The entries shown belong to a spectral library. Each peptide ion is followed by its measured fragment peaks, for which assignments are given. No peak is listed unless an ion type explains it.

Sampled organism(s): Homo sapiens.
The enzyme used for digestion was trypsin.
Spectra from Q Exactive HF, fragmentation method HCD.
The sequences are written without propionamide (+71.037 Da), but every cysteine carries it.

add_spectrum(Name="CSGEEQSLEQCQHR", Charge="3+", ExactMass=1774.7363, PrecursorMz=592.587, MZ=np.array([147.059, 175.119, 234.090, 312.178, 440.236, 536.252, 614.279, 742.341, 757.838, 801.353, 871.382, 984.469, 1071.497, 1199.563]), y=np.array([750, 891, 338, 394, 241, 258, 520, 635, 320, 253, 1000, 471, 870, 209]), ion=["a1", "y1", "a2", "y2", "y3", "y8^2+", "y4", "y5", "y12^2+", "y13^2+", "y6", "y7", "y8", "y9"])
Certainty: 99%

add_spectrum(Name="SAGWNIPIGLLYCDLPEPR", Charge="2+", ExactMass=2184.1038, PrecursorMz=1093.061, MZ=np.array([159.092, 244.107, 272.171, 301.127, 358.149, 374.179, 384.166, 402.175, 498.266, 499.196, 516.216, 611.349, 612.276, 629.303, 1063.479, 1346.683, 1539.794, 1556.808, 1783.918, 1784.896]), y=np.array([83, 27, 124, 27, 86, 38, 28, 26, 117, 78, 39, 115, 83, 129, 39, 136, 39, 1000, 29, 32]), ion=["imm. W", "int. GW", "y2", "int. WN", "int. GWN", "a4", "b4-18", "b4", "y4", "b5-17", "b5", "y5", "b6-17", "b6", "y8", "y11", "y13-17", "y13", "y15", "b16"])
Certainty: 99%

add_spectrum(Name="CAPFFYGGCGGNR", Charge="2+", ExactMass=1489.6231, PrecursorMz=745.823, MZ=np.array([120.081, 136.075, 147.058, 175.120, 218.095, 392.197, 623.282, 691.290, 854.353, 1001.420, 1148.495, 1245.548]), y=np.array([579, 611, 344, 494, 771, 360, 405, 869, 873, 817, 388, 1000]), ion=["imm. F", "imm. Y", "a1", "y1", "a2", "int. PFF", "y11^2+", "y7", "y8", "y9", "y10", "y11"])
Certainty: 90%

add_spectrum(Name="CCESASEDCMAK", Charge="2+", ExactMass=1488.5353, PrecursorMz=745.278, MZ=np.array([129.102, 147.058, 147.113, 321.104, 349.098, 478.144, 523.239, 854.328, 925.371, 1012.399, 1123.425, 1141.436]), y=np.array([345, 887, 608, 910, 353, 259, 341, 797, 657, 1000, 280, 648]), ion=["y1-18", "a1", "y1", "a2", "b2", "b3", "y4", "y7", "y8", "y9", "y10-18", "y10"])
Certainty: 99%

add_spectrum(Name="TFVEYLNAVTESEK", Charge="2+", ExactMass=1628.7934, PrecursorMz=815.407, MZ=np.array([120.081, 129.102, 130.086, 136.076, 147.113, 186.088, 201.123, 221.128, 229.117, 249.123, 348.189, 593.281, 682.339, 692.347, 763.387, 877.424, 990.516, 1153.570, 1282.605, 1381.675]), y=np.array([763, 273, 279, 374, 358, 166, 149, 1000, 158, 923, 124, 468, 234, 277, 255, 458, 482, 350, 369, 304]), ion=["imm. F", "y1-18", "y1-17", "imm. Y", "y1", "int. NA", "int. VT", "a2", "int. VE", "b2", "b3", "y5", "y12-18^2+", "y6", "y7", "y8", "y9", "y10", "y11", "y12"])
Certainty: 99%

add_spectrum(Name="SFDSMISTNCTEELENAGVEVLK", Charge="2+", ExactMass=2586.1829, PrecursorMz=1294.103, MZ=np.array([219.079, 235.105, 350.132, 419.156, 437.164, 488.308, 550.196, 568.203, 644.399, 715.434, 829.475, 1071.601, 1430.721, 1604.776, 1819.890, 1906.925]), y=np.array([234, 194, 309, 191, 250, 353, 378, 354, 252, 299, 626, 259, 342, 285, 701, 1000]), ion=["int. SM", "b2", "b3", "b4-18", "b4", "y4", "b5-18", "b5", "y6", "y7", "y8", "y10", "y13", "y14", "y16", "y17"])
Certainty: 99%